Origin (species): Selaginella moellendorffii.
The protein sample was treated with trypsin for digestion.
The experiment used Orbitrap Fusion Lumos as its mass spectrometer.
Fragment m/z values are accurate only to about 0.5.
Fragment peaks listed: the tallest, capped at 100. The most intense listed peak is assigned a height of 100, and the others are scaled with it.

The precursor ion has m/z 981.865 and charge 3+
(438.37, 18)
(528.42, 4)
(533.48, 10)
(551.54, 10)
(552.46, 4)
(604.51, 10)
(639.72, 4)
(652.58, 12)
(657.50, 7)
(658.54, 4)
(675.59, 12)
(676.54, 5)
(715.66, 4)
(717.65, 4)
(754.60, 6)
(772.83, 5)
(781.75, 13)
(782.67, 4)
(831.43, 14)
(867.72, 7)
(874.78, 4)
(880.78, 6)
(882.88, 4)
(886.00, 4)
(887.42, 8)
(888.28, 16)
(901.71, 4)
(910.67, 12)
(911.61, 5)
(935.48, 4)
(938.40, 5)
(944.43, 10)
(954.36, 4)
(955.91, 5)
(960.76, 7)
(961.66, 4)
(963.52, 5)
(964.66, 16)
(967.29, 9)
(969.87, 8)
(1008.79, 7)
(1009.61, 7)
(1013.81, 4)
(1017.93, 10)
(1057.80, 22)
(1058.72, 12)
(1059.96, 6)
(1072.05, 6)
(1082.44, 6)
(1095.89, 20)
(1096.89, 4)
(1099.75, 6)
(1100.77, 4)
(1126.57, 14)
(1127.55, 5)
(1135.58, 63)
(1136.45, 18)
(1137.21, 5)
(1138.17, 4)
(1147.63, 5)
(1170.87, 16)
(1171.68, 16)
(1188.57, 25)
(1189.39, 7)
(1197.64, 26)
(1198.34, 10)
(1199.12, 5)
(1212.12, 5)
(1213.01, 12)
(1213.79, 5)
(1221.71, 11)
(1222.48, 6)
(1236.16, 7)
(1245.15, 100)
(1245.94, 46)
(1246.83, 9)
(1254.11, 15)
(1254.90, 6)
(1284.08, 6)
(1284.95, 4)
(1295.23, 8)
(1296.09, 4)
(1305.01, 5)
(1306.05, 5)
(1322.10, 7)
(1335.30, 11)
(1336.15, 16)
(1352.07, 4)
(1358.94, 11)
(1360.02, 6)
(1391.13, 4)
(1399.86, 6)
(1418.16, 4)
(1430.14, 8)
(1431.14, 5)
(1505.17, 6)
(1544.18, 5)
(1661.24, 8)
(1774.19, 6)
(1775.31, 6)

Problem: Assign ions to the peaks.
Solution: 438.37 y3 | 551.54 y4 | 652.58 y5 | 910.67 y7 | 1057.80 y8 | 1284.08 y10 | 1135.58 y20++ | 604.51 b5 | 675.59 b6 | 1013.81 b10 | 1305.01 b12 | 1418.16 b13 | 1505.17 b14 | 1661.24 b16 | 831.43 b16++ | 1774.19 b17 | 944.43 b18++ | 1017.93 b19++ | 1082.44 b20++ | 1254.11 b23++ | 1335.30 b24++ | 533.48 y4-H2O | 657.50 b6-H2O | 754.60 b7-H2O | 1188.57 b22-H2O++ | 1245.15 b23-H2O++ | 781.75 y6 or b15++ | 1170.87 y9 or y21++ | 552.46 y4 isotope | 658.54 b6-H2O isotope | 676.54 b6 isotope | 911.61 y7 isotope | 1058.72 y8 isotope | 1284.95 y10 isotope | 1306.05 b12 isotope | 1775.31 b17 isotope

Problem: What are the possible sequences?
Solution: ELLFTAPGALQYLSGVILFEETLYQK, probability 99%

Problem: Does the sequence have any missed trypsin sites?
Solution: No missed cleavages.